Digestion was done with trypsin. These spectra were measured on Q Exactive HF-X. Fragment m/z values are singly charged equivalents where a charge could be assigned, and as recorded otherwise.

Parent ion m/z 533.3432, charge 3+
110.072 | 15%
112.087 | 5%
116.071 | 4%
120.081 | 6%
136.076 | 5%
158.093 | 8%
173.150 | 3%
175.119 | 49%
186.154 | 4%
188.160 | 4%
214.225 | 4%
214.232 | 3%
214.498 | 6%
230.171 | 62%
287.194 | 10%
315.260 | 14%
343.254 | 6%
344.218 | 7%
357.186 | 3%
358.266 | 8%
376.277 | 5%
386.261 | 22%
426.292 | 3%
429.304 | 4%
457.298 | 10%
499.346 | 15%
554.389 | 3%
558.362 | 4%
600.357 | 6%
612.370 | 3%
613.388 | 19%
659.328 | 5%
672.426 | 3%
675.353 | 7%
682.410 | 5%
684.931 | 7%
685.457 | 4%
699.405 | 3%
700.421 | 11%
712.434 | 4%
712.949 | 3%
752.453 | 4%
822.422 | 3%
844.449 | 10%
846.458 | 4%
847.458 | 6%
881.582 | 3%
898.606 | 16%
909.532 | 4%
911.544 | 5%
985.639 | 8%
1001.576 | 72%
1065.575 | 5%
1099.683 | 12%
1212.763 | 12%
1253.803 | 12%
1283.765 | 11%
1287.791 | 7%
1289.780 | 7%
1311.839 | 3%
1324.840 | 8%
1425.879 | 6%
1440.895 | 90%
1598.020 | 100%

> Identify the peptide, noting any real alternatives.
(+229.16)-GVLNSPVK(+229.16)AVR
Est. probability: 0.99
Could also be: -

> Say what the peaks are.
y1 +R 175.119; y6 898.606; y7 +S 985.639; y8 +N 1099.683; y9 +L 1212.763; y10 +V 1311.839; b1 +(+229.16)-G 287.194; b2 +V 386.261; b3 +L 499.346; b4 +N 613.388; b5 +S 700.421; b8 +PVK(+229.16) 1253.803; b9 +A 1324.840; y1-NH3 158.093; y4-NH3 685.457; y6-NH3 881.582; b5-H2O 682.410; a2 358.266; a5 672.426; precursor 1598.020; PVK(+229.16) internal 554.389; imm(R-NH3) 112.087; tag ion 230.171